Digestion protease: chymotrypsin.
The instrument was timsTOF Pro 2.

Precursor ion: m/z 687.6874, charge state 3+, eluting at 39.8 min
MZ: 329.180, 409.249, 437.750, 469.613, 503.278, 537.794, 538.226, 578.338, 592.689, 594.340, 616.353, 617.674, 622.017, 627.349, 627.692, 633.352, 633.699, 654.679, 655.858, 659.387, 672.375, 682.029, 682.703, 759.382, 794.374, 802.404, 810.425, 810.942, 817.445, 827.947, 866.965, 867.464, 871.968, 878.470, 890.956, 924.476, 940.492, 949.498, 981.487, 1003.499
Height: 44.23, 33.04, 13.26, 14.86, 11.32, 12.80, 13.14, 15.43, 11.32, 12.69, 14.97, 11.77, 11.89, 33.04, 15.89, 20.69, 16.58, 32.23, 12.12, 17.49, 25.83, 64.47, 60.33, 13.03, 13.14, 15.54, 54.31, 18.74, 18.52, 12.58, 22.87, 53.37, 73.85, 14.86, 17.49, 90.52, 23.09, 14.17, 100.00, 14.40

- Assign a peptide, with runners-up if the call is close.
  VNDIFERIAGEASRLAHY
Posterior probability: 0.99

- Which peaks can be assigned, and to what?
  503.278 y4
659.387 y5
817.445 y7
1003.499 y9
537.794 y10^2
672.375 y12^2
810.425 y14^2
866.965 y15^2
924.476 y16^2
981.487 y17^2
871.968 b16^2
940.492 b17^2
827.947 b15-17^2
682.029 parent-17^3

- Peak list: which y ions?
  y4, y5, y7, y9, y10, y12, y14, y15, y16 and y17.

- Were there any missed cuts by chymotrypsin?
  It contains 2, located after F5 and L15.